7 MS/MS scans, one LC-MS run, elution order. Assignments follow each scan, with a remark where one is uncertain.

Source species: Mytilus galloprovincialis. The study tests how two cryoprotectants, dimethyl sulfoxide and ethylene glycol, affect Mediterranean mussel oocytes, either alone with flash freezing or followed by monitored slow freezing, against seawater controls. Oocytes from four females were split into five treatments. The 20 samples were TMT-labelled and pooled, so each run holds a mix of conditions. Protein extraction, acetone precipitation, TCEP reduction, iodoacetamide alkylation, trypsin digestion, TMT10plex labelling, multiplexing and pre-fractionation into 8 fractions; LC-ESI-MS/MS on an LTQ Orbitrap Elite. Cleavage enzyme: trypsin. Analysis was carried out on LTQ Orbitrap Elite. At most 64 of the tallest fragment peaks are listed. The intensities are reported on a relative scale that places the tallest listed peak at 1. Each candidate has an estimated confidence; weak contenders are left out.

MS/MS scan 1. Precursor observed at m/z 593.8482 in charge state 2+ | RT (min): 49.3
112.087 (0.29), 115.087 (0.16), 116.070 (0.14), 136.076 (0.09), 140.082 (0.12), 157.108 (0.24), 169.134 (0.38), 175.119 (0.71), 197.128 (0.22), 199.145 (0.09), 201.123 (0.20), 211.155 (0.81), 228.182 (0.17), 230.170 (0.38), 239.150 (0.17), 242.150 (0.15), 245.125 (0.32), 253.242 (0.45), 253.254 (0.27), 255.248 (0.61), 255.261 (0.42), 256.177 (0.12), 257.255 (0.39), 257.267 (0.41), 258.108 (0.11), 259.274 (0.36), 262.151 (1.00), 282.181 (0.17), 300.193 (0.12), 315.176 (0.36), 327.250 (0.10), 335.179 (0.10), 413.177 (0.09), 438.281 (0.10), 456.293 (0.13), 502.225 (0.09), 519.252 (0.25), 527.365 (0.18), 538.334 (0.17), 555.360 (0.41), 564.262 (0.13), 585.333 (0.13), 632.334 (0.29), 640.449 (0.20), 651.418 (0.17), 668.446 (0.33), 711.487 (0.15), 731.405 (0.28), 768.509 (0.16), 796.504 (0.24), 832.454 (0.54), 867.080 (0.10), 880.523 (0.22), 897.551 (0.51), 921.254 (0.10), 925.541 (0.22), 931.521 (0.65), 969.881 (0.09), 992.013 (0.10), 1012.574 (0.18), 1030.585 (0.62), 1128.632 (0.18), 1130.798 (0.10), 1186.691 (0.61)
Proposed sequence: RVVTVIAGESR (confidence 99%)
PTMs: none; Formula: C50H91N17O16; Intensity explained: 60%
Assigned peaks:
112.087 (0.29) [imm(R-NH3)], 115.087 (0.16) [?], 116.070 (0.14) [?], 136.076 (0.09) [?], 140.082 (0.12) [?], 157.108 (0.24) [y1-H2O], 169.134 (0.38) [?], 175.119 (0.71) [y1], 197.128 (0.22) [?], 199.145 (0.09) [int VV], 201.123 (0.20) [int VT], 211.155 (0.81) [?], 228.182 (0.17) [a2], 230.170 (0.38) [?], 239.150 (0.17) [b2-NH3], 242.150 (0.15) [int IAG], 245.125 (0.32) [y2-NH3], 253.242 (0.45) [?], 253.254 (0.27) [?], 255.248 (0.61) [?], 255.261 (0.42) [?], 256.177 (0.12) [b2], 257.255 (0.39) [?], 257.267 (0.41) [?], 258.108 (0.11) [int AGE], 259.274 (0.36) [?], 262.151 (1.00) [y2], 282.181 (0.17) [int VVT-H2O], 300.193 (0.12) [int VVT], 315.176 (0.36) [?], 327.250 (0.10) [a3], 335.179 (0.10) [?], 413.177 (0.09) [?], 438.281 (0.10) [b4-H2O], 456.293 (0.13) [b4], 502.225 (0.09) [y5-NH3], 519.252 (0.25) [y5], 527.365 (0.18) [a5], 538.334 (0.17) [b5-NH3], 555.360 (0.41) [b5], 564.262 (0.13) [?], 585.333 (0.13) [precursor-NH3++], 632.334 (0.29) [y6], 640.449 (0.20) [a6], 651.418 (0.17) [b6-NH3], 668.446 (0.33) [b6], 711.487 (0.15) [?], 731.405 (0.28) [y7], 768.509 (0.16) [a8], 796.504 (0.24) [b8], 832.454 (0.54) [y8], 867.080 (0.10) [?], 880.523 (0.22) [?], 897.551 (0.51) [a9], 921.254 (0.10) [?], 925.541 (0.22) [b9], 931.521 (0.65) [y9], 969.881 (0.09) [?], 992.013 (0.10) [?], 1012.574 (0.18) [b10], 1030.585 (0.62) [y10], 1128.632 (0.18) [?], 1130.798 (0.10) [?], 1186.691 (0.61) [precursor]

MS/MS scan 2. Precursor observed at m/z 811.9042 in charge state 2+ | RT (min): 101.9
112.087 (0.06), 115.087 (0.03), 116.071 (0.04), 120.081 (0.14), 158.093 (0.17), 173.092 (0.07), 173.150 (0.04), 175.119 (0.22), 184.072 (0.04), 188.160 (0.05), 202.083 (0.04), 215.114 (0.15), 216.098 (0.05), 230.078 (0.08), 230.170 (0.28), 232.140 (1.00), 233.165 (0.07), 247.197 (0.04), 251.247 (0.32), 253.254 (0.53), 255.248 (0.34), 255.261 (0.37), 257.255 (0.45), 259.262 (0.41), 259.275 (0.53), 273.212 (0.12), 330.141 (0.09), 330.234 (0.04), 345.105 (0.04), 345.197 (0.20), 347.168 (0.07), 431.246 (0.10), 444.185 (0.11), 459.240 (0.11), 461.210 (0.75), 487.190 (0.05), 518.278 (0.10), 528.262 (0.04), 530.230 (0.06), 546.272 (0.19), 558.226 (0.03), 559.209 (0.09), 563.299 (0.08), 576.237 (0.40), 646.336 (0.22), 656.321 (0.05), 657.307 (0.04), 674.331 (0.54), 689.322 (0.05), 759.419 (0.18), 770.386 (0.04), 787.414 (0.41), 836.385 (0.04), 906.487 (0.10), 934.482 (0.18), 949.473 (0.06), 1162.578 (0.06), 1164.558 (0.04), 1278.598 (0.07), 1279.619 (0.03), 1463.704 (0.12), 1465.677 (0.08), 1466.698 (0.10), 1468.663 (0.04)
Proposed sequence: [+229.1629]-DNSQLFIN[+0.9840]NN[+0.9840]GR (confidence 99%)
PTMs: a TMT 6/10/11-plex tag on the N-terminus, deamidation on N8 and deamidation on N10; Formula: C65[13C]4H108N19[15N]O25; Intensity explained: 61%
Assigned peaks:
112.087 (0.06) [imm(R-NH3)], 115.087 (0.03) [?], 116.071 (0.04) [?], 120.081 (0.14) [imm(F)], 158.093 (0.17) [y1-NH3], 173.092 (0.07) [?], 173.150 (0.04) [?], 175.119 (0.22) [y1], 184.072 (0.04) [int NS-H2O], 188.160 (0.05) [?], 202.083 (0.04) [int NS], 215.114 (0.15) [y2-NH3], 216.098 (0.05) [int SQ], 230.078 (0.08) [int N[+0.9840]N], 230.170 (0.28) [whole tag], 232.140 (1.00) [y2], 233.165 (0.07) [?], 247.197 (0.04) [?], 251.247 (0.32) [?], 253.254 (0.53) [?], 255.248 (0.34) [?], 255.261 (0.37) [?], 257.255 (0.45) [?], 259.262 (0.41) [?], 259.275 (0.53) [?], 273.212 (0.12) [?], 330.141 (0.09) [y3-NH3], 330.234 (0.04) [?], 345.105 (0.04) [int N[+0.9840]NN[+0.9840]], 345.197 (0.20) [b1], 347.168 (0.07) [y3], 431.246 (0.10) [a2], 444.185 (0.11) [y4-NH3], 459.240 (0.11) [b2], 461.210 (0.75) [y4], 487.190 (0.05) [?], 518.278 (0.10) [a3], 528.262 (0.04) [b3-H2O], 530.230 (0.06) [?], 546.272 (0.19) [b3], 558.226 (0.03) [?], 559.209 (0.09) [y5-NH3], 563.299 (0.08) [?], 576.237 (0.40) [y5], 646.336 (0.22) [a4], 656.321 (0.05) [b4-H2O], 657.307 (0.04) [b4-NH3], 674.331 (0.54) [b4], 689.322 (0.05) [y6], 759.419 (0.18) [a5], 770.386 (0.04) [b5-NH3], 787.414 (0.41) [b5], 836.385 (0.04) [y7], 906.487 (0.10) [a6], 934.482 (0.18) [b6], 949.473 (0.06) [y8], 1162.578 (0.06) [?], 1164.558 (0.04) [y10], 1278.598 (0.07) [y11], 1279.619 (0.03) [?], 1463.704 (0.12) [?], 1465.677 (0.08) [?], 1466.698 (0.10) [?], 1468.663 (0.04) [?]

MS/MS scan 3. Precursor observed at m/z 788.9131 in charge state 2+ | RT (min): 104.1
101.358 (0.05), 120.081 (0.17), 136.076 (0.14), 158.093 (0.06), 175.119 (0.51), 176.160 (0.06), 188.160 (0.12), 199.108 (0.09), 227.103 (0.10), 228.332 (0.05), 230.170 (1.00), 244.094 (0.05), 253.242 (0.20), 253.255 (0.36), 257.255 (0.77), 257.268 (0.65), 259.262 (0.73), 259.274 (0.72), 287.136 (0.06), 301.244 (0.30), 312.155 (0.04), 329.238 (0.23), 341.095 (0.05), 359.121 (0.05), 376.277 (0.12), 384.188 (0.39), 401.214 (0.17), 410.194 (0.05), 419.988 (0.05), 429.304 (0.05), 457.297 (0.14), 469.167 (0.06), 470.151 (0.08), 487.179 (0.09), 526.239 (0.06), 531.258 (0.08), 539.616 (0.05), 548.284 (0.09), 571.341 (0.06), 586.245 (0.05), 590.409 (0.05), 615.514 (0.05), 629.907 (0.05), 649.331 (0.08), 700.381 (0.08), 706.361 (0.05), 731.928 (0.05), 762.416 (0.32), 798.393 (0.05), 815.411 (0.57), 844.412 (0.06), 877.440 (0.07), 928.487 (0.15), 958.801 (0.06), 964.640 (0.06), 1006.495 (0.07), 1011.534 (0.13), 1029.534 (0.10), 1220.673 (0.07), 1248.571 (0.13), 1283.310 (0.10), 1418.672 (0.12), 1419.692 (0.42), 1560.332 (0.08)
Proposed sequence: none found

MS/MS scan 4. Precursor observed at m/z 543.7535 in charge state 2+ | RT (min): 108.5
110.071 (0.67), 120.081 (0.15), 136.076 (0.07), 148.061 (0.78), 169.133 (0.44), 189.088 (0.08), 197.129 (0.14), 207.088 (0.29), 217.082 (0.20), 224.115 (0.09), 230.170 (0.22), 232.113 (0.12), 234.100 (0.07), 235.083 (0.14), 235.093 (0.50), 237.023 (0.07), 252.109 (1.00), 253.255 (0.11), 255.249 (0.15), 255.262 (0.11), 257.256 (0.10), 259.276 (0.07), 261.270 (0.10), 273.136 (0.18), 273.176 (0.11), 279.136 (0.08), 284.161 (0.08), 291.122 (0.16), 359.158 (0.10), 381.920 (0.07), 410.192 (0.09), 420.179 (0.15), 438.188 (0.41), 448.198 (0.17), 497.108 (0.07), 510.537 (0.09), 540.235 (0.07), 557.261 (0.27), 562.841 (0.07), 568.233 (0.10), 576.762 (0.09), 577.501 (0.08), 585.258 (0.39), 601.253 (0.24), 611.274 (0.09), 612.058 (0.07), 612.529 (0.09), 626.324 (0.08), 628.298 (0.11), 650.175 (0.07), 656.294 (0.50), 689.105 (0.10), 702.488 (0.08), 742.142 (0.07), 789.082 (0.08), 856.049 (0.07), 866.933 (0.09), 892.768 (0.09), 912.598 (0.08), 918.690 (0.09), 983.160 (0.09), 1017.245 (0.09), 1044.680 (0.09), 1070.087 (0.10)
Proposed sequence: HNWFAPVSE (confidence 99%)
PTMs: none; Formula: C51H67N13O14; Intensity explained: 59%
Assigned peaks:
110.071 (0.67) [imm(H)], 120.081 (0.15) [imm(F)], 136.076 (0.07) [?], 148.061 (0.78) [y1], 169.133 (0.44) [int PV-CO], 189.088 (0.08) [?], 197.129 (0.14) [int PV], 207.088 (0.29) [?], 217.082 (0.20) [y2-H2O], 224.115 (0.09) [a2], 230.170 (0.22) [?], 232.113 (0.12) [?], 234.100 (0.07) [b2-H2O], 235.083 (0.14) [b2-NH3], 235.093 (0.50) [y2], 237.023 (0.07) [?], 252.109 (1.00) [b2], 253.255 (0.11) [?], 255.249 (0.15) [?], 255.262 (0.11) [?], 257.256 (0.10) [?], 259.276 (0.07) [?], 261.270 (0.10) [?], 273.136 (0.18) [?], 273.176 (0.11) [?], 279.136 (0.08) [?], 284.161 (0.08) [int PVS], 291.122 (0.16) [?], 359.158 (0.10) [?], 381.920 (0.07) [?], 410.192 (0.09) [a3], 420.179 (0.15) [b3-H2O], 438.188 (0.41) [b3], 448.198 (0.17) [int NWF], 497.108 (0.07) [?], 510.537 (0.09) [?], 540.235 (0.07) [?], 557.261 (0.27) [a4], 562.841 (0.07) [?], 568.233 (0.10) [b4-NH3], 576.762 (0.09) [?], 577.501 (0.08) [?], 585.258 (0.39) [b4], 601.253 (0.24) [?], 611.274 (0.09) [?], 612.058 (0.07) [?], 612.529 (0.09) [?], 626.324 (0.08) [?], 628.298 (0.11) [a5], 650.175 (0.07) [?], 656.294 (0.50) [b5], 689.105 (0.10) [?], 702.488 (0.08) [?], 742.142 (0.07) [?], 789.082 (0.08) [?], 856.049 (0.07) [?], 866.933 (0.09) [?], 892.768 (0.09) [?], 912.598 (0.08) [?], 918.690 (0.09) [?], 983.160 (0.09) [?], 1017.245 (0.09) [?], 1044.680 (0.09) [?], 1070.087 (0.10) [?]

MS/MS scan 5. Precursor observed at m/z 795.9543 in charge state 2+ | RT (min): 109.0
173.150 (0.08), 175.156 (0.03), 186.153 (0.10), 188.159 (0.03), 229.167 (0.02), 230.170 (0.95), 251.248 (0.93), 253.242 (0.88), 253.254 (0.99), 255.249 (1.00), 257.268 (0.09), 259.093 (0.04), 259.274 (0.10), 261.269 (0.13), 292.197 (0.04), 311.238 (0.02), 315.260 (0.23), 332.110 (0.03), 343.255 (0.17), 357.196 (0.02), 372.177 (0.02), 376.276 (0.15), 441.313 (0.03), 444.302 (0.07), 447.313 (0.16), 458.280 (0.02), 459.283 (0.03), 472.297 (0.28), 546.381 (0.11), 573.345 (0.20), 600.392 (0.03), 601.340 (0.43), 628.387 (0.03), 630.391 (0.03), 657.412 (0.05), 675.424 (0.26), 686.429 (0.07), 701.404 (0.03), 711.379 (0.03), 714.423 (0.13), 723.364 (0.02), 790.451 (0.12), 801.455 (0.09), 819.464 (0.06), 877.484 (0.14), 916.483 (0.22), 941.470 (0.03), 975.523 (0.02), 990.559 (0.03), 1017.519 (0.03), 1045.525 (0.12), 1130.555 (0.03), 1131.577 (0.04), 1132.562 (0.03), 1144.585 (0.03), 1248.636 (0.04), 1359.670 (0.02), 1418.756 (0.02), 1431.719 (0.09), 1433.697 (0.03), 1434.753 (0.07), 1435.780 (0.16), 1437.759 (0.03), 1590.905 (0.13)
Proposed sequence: [+229.1629]-IEELSN[+0.9840]EIGK[+229.1629] (confidence 70%)
Assigned peaks:
173.150 (0.08) [?], 175.156 (0.03) [?], 186.153 (0.10) [?], 188.159 (0.03) [?], 229.167 (0.02) [?], 230.170 (0.95) [whole tag], 251.248 (0.93) [?], 253.242 (0.88) [?], 253.254 (0.99) [?], 255.249 (1.00) [?], 257.268 (0.09) [?], 259.093 (0.04) [?], 259.274 (0.10) [?], 261.269 (0.13) [?], 292.197 (0.04) [?], 311.238 (0.02) [?], 315.260 (0.23) [a1], 332.110 (0.03) [int SN[+0.9840]E], 343.255 (0.17) [b1], 357.196 (0.02) [?], 372.177 (0.02) [int EEL], 376.276 (0.15) [y1], 441.313 (0.03) [?], 444.302 (0.07) [a2], 447.313 (0.16) [?], 458.280 (0.02) [?], 459.283 (0.03) [?], 472.297 (0.28) [b2], 546.381 (0.11) [y3], 573.345 (0.20) [a3], 600.392 (0.03) [?], 601.340 (0.43) [b3], 628.387 (0.03) [?], 630.391 (0.03) [?], 657.412 (0.05) [y4-H2O], 675.424 (0.26) [y4], 686.429 (0.07) [a4], 701.404 (0.03) [?], 711.379 (0.03) [?], 714.423 (0.13) [b4], 723.364 (0.02) [?], 790.451 (0.12) [y5], 801.455 (0.09) [b5], 819.464 (0.06) [?], 877.484 (0.14) [y6], 916.483 (0.22) [b6], 941.470 (0.03) [?], 975.523 (0.02) [?], 990.559 (0.03) [y7], 1017.519 (0.03) [?], 1045.525 (0.12) [b7], 1130.555 (0.03) [?], 1131.577 (0.04) [?], 1132.562 (0.03) [?], 1144.585 (0.03) [?], 1248.636 (0.04) [?], 1359.670 (0.02) [?], 1418.756 (0.02) [?], 1431.719 (0.09) [?], 1433.697 (0.03) [?], 1434.753 (0.07) [?], 1435.780 (0.16) [?], 1437.759 (0.03) [?], 1590.905 (0.13) [precursor]

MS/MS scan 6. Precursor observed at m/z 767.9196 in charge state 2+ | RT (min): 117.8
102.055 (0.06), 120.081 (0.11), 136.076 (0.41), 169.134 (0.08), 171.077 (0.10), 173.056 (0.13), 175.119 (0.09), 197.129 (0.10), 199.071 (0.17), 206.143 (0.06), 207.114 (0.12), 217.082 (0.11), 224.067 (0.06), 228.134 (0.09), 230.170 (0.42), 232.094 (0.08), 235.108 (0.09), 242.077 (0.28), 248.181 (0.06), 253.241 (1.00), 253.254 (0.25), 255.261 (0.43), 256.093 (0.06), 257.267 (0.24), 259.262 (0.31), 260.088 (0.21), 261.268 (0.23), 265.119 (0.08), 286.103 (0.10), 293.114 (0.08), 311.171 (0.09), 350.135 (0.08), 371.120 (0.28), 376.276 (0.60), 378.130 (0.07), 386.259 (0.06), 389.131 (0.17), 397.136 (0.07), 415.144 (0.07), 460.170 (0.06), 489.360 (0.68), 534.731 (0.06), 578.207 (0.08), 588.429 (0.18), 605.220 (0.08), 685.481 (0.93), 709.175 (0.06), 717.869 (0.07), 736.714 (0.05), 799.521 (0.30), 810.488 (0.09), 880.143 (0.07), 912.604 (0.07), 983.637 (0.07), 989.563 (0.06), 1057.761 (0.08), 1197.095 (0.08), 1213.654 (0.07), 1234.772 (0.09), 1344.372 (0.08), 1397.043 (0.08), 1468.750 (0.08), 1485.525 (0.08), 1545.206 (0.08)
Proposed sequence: DGSEYAINPVIK[+229.1629] (confidence 99%)
PTMs: a TMT 6/10/11-plex tag on K12; Formula: C66[13C]4H112N15[15N]O22; Intensity explained: 55%
Assigned peaks:
102.055 (0.06) [imm(E)], 120.081 (0.11) [?], 136.076 (0.41) [imm(Y)], 169.134 (0.08) [int PV-CO], 171.077 (0.10) [?], 173.056 (0.13) [b2], 175.119 (0.09) [?], 197.129 (0.10) [int PV], 199.071 (0.17) [int SE-H2O], 206.143 (0.06) [?], 207.114 (0.12) [int YA-CO], 217.082 (0.11) [int SE], 224.067 (0.06) [?], 228.134 (0.09) [int IN], 230.170 (0.42) [whole tag], 232.094 (0.08) [a3], 235.108 (0.09) [int YA], 242.077 (0.28) [b3-H2O], 248.181 (0.06) [?], 253.241 (1.00) [?], 253.254 (0.25) [?], 255.261 (0.43) [?], 256.093 (0.06) [?], 257.267 (0.24) [?], 259.262 (0.31) [?], 260.088 (0.21) [b3], 261.268 (0.23) [?], 265.119 (0.08) [int EY-CO], 286.103 (0.10) [?], 293.114 (0.08) [int EY], 311.171 (0.09) [int NPV], 350.135 (0.08) [?], 371.120 (0.28) [b4-H2O], 376.276 (0.60) [y1], 378.130 (0.07) [?], 386.259 (0.06) [?], 389.131 (0.17) [b4], 397.136 (0.07) [?], 415.144 (0.07) [?], 460.170 (0.06) [?], 489.360 (0.68) [y2], 534.731 (0.06) [?], 578.207 (0.08) [?], 588.429 (0.18) [y3], 605.220 (0.08) [b6-H2O], 685.481 (0.93) [y4], 709.175 (0.06) [?], 717.869 (0.07) [?], 736.714 (0.05) [?], 799.521 (0.30) [y5], 810.488 (0.09) [?], 880.143 (0.07) [?], 912.604 (0.07) [y6], 983.637 (0.07) [y7], 989.563 (0.06) [?], 1057.761 (0.08) [?], 1197.095 (0.08) [?], 1213.654 (0.07) [?], 1234.772 (0.09) [?], 1344.372 (0.08) [?], 1397.043 (0.08) [?], 1468.750 (0.08) [?], 1485.525 (0.08) [?], 1545.206 (0.08) [?]

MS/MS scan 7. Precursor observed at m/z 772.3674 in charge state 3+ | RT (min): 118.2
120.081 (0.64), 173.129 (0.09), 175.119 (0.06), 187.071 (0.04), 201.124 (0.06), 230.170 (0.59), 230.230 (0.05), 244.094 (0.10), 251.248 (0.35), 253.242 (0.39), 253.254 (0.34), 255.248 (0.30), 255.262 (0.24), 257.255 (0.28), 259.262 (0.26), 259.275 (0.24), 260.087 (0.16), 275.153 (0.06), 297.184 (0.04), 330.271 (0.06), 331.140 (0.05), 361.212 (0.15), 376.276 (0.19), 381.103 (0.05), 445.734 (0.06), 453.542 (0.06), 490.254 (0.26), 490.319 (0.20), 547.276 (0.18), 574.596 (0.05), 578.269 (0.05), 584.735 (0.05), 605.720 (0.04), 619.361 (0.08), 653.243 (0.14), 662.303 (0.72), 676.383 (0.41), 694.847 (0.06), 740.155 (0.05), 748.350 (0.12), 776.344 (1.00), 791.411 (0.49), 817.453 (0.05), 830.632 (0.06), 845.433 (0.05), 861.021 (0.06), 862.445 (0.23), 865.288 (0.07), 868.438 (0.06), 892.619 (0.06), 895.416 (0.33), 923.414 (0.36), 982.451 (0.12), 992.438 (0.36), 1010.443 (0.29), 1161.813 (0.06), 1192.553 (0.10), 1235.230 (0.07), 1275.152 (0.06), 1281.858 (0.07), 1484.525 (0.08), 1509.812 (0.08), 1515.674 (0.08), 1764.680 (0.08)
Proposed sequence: [+229.1629]-MEGDNFSLSGN[+0.9840]AAN[+0.9840]GENK[+229.1629] (confidence 90%)
PTMs: a TMT 6/10/11-plex tag on the N-terminus, deamidation on N11, deamidation on N14 and a TMT 6/10/11-plex tag on K18; Formula: C90[13C]8H153N23[15N]2O37S; Intensity explained: 62%
Assigned peaks:
120.081 (0.64) [imm(F)], 173.129 (0.09) [int SL-CO], 175.119 (0.06) [?], 187.071 (0.04) [int EG], 201.124 (0.06) [int SL], 230.170 (0.59) [whole tag], 230.230 (0.05) [?], 244.094 (0.10) [int EN], 251.248 (0.35) [?], 253.242 (0.39) [?], 253.254 (0.34) [?], 255.248 (0.30) [?], 255.262 (0.24) [?], 257.255 (0.28) [?], 259.262 (0.26) [?], 259.275 (0.24) [?], 260.087 (0.16) [int SGN[+0.9840]], 275.153 (0.06) [?], 297.184 (0.04) [?], 330.271 (0.06) [?], 331.140 (0.05) [?], 361.212 (0.15) [b1], 376.276 (0.19) [y1], 381.103 (0.05) [?], 445.734 (0.06) [?], 453.542 (0.06) [?], 490.254 (0.26) [b2], 490.319 (0.20) [y2], 547.276 (0.18) [b3], 574.596 (0.05) [?], 578.269 (0.05) [?], 584.735 (0.05) [?], 605.720 (0.04) [?], 619.361 (0.08) [y3], 653.243 (0.14) [?], 662.303 (0.72) [b4], 676.383 (0.41) [y4], 694.847 (0.06) [?], 740.155 (0.05) [?], 748.350 (0.12) [a5], 776.344 (1.00) [b5], 791.411 (0.49) [y5], 817.453 (0.05) [?], 830.632 (0.06) [?], 845.433 (0.05) [?], 861.021 (0.06) [?], 862.445 (0.23) [y6], 865.288 (0.07) [?], 868.438 (0.06) [?], 892.619 (0.06) [?], 895.416 (0.33) [a6], 923.414 (0.36) [b6], 982.451 (0.12) [a7], 992.438 (0.36) [b7-H2O], 1010.443 (0.29) [b7], 1161.813 (0.06) [?], 1192.553 (0.10) [?], 1235.230 (0.07) [?], 1275.152 (0.06) [?], 1281.858 (0.07) [?], 1484.525 (0.08) [?], 1509.812 (0.08) [?], 1515.674 (0.08) [?], 1764.680 (0.08) [?]